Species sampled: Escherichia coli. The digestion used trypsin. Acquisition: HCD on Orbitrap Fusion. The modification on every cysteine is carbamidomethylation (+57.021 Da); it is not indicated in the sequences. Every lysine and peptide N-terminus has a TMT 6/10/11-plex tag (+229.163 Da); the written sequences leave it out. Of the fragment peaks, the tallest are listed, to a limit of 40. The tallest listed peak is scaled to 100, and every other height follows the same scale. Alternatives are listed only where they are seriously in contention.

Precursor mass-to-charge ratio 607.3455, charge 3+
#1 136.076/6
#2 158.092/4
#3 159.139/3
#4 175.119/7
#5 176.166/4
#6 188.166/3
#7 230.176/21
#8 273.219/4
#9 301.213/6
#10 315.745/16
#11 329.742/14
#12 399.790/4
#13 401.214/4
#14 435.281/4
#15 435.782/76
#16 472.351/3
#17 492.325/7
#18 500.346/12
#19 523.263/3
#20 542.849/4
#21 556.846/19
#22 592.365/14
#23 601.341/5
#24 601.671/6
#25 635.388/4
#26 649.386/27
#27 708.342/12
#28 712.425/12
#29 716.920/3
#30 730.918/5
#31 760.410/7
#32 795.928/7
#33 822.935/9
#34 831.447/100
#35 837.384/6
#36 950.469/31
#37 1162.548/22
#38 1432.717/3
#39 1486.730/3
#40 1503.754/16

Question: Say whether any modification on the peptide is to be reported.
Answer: Modifications to report: none.

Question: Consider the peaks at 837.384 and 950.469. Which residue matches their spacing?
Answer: The distance between the peaks is 113.085, which fits the residue mass of leucine or isoleucine (L/I), 113.084.

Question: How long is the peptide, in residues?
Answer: The peptide has 12 residues.

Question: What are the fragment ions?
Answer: 175.12: y1, 523.26: y4, 708.34: y6, 837.38: y7, 950.47: y8, 1162.55: y10, 760.41: y11++, 301.21: b1, 329.74: b2++, 435.78: b4++, 492.33: b5++, 556.85: b6++, 592.37: b7++, 649.39: b8++, 730.92: b9++, 158.09: y1-NH3, 273.22: a1, 601.34: parent-H2O+++, 601.67: parent-NH3+++, 136.08: imm Y

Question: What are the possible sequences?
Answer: AKPDIEANYQGR - 0.99